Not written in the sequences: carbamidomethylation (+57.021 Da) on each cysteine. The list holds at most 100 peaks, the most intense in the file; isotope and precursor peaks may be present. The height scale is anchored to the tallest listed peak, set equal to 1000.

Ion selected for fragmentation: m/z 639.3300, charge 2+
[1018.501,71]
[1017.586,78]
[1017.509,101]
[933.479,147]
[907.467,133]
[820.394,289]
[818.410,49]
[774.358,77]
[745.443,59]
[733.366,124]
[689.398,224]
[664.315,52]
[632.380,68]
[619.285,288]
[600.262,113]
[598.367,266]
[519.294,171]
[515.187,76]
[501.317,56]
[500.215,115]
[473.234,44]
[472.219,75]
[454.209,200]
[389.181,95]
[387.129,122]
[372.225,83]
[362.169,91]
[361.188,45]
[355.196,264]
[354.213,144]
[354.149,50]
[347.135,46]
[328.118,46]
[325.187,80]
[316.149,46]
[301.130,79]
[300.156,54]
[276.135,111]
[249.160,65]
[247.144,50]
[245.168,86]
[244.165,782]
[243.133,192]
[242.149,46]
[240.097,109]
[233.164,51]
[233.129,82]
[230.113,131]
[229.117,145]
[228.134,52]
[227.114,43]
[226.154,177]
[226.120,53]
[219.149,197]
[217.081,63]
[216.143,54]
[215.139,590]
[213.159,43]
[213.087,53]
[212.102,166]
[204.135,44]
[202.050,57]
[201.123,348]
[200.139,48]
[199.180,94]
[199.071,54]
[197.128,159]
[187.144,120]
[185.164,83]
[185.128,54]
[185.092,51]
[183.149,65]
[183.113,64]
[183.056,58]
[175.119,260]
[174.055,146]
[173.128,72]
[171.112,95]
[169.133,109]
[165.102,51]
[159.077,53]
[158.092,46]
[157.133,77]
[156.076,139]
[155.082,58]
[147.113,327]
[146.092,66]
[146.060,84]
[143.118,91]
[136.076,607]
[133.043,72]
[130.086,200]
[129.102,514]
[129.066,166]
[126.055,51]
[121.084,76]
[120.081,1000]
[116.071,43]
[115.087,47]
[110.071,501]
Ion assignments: 120.08: imm. F | 121.08: imm. F isotope | 129.10: y1-H2O | 130.09: y1-NH3 | 147.11: y1 | 215.14: a2 | 216.14: a2 isotope | 226.15: y2-H2O | 243.13: b2 | 244.17: y2 | 245.17: y2 isotope | 354.21: y3-H2O | 355.20: y3-NH3 | 372.23: y3 | 389.18: int. W[+31.9898]GL | 519.29: y4 | 632.38: y5 | 689.40: y6 | 907.47: y7
First choice: LEQW[+31.9898]GLFQPK (90%)
Formula: C60H88N14O17; Bonds covered: 8 of 9; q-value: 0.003; Residues whose order the peaks leave open: L1-E2

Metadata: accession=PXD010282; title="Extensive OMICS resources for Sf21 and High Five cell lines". Species listed for the study: Spodoptera frugiperda and Trichoplusia ni. Sample details: strain: Sf21; material: cells; extract: tryptic peptides, high pH reversed-phase prefractionated; method: MaxQuant Andromeda peak list, HCD FTMS. The peptides come from proteins digested with trypsin. Processing: isotope clusters collapsed and converted to charge 1; other peaks left as measured.